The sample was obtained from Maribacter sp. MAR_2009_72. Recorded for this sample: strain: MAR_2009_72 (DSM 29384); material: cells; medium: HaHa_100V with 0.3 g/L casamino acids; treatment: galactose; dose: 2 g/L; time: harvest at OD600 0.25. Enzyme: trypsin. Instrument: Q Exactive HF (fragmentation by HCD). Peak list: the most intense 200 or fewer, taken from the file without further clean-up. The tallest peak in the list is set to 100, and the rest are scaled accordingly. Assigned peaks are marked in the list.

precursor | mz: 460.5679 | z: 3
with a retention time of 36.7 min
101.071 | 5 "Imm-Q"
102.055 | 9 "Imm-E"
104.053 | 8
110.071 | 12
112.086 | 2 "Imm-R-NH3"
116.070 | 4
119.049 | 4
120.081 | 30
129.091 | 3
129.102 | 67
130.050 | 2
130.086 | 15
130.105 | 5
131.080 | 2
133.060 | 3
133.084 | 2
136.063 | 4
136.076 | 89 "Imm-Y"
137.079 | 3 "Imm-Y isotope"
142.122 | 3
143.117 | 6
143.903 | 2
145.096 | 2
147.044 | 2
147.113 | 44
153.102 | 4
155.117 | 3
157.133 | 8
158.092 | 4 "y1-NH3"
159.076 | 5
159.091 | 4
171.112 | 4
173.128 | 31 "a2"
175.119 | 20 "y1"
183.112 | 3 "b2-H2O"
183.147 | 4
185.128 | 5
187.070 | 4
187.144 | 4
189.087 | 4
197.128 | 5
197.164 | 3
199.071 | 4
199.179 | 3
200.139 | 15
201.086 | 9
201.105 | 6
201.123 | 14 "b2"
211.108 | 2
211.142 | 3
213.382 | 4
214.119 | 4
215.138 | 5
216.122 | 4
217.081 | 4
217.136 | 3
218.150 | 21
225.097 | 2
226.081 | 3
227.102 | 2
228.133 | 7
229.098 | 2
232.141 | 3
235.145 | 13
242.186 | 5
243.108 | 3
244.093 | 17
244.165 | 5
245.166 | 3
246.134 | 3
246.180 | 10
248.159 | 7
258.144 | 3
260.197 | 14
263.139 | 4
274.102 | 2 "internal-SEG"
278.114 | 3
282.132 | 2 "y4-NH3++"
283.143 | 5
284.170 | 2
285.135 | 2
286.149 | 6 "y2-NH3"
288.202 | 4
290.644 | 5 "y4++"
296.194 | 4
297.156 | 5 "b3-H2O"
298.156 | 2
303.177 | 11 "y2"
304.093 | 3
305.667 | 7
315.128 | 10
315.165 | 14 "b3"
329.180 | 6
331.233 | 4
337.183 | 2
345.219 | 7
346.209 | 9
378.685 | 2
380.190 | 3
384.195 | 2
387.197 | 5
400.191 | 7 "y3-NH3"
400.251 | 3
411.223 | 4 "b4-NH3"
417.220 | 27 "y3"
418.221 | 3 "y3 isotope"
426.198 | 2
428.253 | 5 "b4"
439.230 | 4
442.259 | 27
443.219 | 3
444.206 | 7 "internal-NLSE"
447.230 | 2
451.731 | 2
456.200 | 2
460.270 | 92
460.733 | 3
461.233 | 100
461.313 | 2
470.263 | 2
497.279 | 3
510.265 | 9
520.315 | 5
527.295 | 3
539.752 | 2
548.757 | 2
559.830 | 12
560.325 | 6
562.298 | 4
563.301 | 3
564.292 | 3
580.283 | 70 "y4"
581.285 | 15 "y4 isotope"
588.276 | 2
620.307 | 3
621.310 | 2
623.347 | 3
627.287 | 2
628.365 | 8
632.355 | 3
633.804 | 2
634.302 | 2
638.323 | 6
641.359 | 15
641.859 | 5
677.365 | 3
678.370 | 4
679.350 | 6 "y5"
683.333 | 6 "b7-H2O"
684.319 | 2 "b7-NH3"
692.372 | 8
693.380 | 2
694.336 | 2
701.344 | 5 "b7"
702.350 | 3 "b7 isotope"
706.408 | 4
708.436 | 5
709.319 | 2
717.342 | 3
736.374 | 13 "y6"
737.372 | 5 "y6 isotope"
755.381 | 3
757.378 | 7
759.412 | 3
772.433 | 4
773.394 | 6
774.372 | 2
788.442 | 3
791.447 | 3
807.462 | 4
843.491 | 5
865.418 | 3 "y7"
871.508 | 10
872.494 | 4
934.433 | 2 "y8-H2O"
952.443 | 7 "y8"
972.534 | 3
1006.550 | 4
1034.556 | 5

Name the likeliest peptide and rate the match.
TVNLSEGVYNQR - 99%

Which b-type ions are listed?
b2, b3, b4 and b7.